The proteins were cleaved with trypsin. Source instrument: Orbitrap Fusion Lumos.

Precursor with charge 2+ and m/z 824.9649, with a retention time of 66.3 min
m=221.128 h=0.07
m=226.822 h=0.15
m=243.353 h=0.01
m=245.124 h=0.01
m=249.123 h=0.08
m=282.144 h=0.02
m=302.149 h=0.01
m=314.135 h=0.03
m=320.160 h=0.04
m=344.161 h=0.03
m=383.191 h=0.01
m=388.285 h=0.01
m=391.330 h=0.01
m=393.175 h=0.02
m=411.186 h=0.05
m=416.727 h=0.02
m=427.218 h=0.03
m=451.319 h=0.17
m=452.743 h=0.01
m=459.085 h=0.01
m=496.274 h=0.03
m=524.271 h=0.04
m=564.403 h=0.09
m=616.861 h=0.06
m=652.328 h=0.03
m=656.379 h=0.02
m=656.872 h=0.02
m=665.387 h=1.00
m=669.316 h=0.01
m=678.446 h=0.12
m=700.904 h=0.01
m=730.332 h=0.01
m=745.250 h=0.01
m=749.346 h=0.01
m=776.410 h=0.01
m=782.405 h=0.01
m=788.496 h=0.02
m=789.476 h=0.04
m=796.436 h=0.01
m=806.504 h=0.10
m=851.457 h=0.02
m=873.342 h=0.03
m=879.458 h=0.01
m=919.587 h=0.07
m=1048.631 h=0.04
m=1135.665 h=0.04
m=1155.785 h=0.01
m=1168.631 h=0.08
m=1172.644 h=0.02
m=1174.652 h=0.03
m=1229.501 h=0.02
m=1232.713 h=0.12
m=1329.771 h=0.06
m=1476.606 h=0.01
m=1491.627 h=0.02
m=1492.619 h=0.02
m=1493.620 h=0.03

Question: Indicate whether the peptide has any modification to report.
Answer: Yes, namely a TMTpro tag on K12.

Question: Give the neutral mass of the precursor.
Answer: A neutral mass of 1647.915 Da follows from (m/z − 1.00728) × 2.

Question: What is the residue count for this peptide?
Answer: 12 amino acid residues.

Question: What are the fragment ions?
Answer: y1 at 451.319, y2 at 564.403, y3 at 678.446, y4 at 806.504, y5 at 919.587, y6 at 1048.631, y7 at 1135.665, y8 at 1232.713, y8++ at 616.861, y9 at 1329.771, y9++ at 665.387, y10++ at 700.904, b2 at 249.123, b3 at 320.160, b7 at 730.332, y4-H2O at 788.496, y4-NH3 at 789.476, y9-H2O++ at 656.379, y9-NH3++ at 656.872, b3-H2O at 302.149, a2 at 221.128, internal PPS at 282.144, internal PSE at 314.135, internal PPSE at 411.186, internal PSEI at 427.218, internal PPSEI at 524.271, internal PPSEIQ at 652.328, internal PSEIQN at 669.316

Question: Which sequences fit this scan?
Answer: TFAPPSEIQNLK(+304.21)
Probability correct: 0.99

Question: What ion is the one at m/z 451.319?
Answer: The peak at m/z 451.319 comes from y1, that is, the last residue (K), charge 1+.

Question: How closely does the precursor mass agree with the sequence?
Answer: The calculated m/z is 824.9651, so the error is -0.3 ppm.

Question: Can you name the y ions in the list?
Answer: y1, y2, y3, y4, y5, y6, y7, y8, y9 and y10.

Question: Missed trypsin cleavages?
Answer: None present.